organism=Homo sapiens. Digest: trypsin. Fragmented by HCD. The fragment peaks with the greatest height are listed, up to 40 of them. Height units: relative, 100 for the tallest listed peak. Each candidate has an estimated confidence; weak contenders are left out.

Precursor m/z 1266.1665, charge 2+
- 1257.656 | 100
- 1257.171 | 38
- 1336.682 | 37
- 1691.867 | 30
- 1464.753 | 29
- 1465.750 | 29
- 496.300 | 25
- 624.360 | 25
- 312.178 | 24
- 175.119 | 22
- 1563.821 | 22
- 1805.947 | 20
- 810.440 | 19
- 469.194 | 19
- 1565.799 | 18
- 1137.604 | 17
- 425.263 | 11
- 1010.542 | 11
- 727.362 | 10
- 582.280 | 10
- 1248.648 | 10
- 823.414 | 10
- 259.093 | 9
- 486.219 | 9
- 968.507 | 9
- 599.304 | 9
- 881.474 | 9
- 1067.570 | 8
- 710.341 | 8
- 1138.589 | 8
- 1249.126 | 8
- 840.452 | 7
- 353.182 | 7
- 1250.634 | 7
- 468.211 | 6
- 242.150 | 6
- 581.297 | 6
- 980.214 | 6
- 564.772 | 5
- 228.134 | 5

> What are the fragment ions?
y1 +R 175.119, y2 +H 312.178, y3 +L 425.263, y4 +A 496.300, y5 +Q 624.360, y6 +W 810.440, y7 +A 881.474, y9 +QQ 1137.604, y11 +AQ 1336.682, y12 +Q 1464.753, y13 +V 1563.821, y14 +Q 1691.867, b2 +QV 228.134, b4 +EE 486.219, b5 +L 599.304, b6 +Q 727.362, b7 +L 840.452, b8 +Q 968.507, b9 +V 1067.570, b4-H2O 468.211, b4-NH3 469.194, b5-H2O 581.297, b5-NH3 582.280, b6-NH3 710.341, b7-NH3 823.414, b11-H2O 1248.648, precursor-H2O++ 1257.171, precursor-NH3++ 1257.656, int. LQ 242.150, int. EE 259.093, y12 isotope 1465.750

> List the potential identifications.
QVEELQLQVQAQQQAWQALHR, probability 0.99

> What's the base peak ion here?
Ion: precursor-NH3++. m/z: 1257.656. Corresponds to the whole peptide after loss of ammonia.

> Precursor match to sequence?
Calculated m/z 1266.1593 implies an error of +5.7 ppm.